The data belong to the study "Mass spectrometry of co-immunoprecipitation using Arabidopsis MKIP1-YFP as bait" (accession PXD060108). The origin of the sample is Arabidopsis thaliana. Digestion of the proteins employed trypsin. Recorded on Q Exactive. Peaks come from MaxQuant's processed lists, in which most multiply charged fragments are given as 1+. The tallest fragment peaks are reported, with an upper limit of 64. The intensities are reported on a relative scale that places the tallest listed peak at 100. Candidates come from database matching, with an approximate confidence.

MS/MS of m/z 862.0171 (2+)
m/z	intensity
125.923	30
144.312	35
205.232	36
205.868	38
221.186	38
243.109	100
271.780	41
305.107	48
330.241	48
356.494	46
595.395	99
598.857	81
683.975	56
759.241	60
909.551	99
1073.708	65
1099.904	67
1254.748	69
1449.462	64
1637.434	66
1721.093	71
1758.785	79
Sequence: NQILVFVSQVPPILR
Reliability: fairly high
Alternatives: none in contention
Chemical formula: C81H135N21O20
Calculated mass: 1722.0192 Da
Intensity explained: 27%
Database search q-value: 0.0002
Measured neutral mass: 1722.020 Da
Order not shown by the fragments: N1-Q2, V5-V7, S8-V10, P11-R15
Matched peaks: 243.109 [b2], 595.395 [y5], 909.551 [y8], 1254.748 [y11]